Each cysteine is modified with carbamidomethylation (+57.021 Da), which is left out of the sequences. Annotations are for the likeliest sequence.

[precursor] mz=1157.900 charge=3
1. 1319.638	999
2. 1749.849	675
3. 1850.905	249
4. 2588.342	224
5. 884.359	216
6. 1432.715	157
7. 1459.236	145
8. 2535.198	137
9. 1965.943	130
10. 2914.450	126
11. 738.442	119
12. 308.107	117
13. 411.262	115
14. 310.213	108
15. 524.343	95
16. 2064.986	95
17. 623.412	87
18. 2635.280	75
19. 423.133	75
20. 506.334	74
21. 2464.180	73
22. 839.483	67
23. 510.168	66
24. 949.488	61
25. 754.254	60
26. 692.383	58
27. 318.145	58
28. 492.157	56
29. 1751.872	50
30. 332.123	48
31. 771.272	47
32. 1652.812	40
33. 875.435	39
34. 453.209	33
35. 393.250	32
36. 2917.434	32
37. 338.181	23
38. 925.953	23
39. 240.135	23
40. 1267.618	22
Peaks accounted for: 692.383 (y6), 949.488 (y8 +QE), 1319.638 (y12), 1432.715 (y13 +L), 1652.812 (y15 +GY), 1749.849 (y16 +P), 875.435 (y16^2), 1850.905 (y17 +T), 925.953 (y17^2), 1965.943 (y18 +D), 2064.986 (y19 +V), 2588.342 (y24), 308.107 (b2 +FC), 423.133 (b3 +D), 510.168 (b4 +S), 771.272 (b6 +FN), 884.359 (b7 +I), 338.181 (y6-NH3^2), 492.157 (b4-H2O), 754.254 (b6-NH3), 310.213 (PIV internal), 318.145 (PGY internal), 411.262 (PIVT internal), 524.343 (PIVTL internal), 623.412 (PIVTLV internal)
Best hit: FCDSFNIPIVTLVDTPGYLPGTDQEHN[Ammonia-loss]GIIR
Certainty: 35%
Alternative assignments: none
Precursor neutral mass: 3470.678 Da

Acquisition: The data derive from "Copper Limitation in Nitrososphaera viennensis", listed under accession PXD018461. This sample is of Nitrososphaera viennensis EN76 origin. Experimental condition: strain: EN76; material: cells; treatment: copper limitation (TETA chelator); time: 13 days; extract: TRIzol protein extract. Proteins were subjected to digestion with trypsin. Analysis was carried out on Q Exactive Plus. Processing: isotope clusters collapsed and converted to charge 1; other peaks left as measured.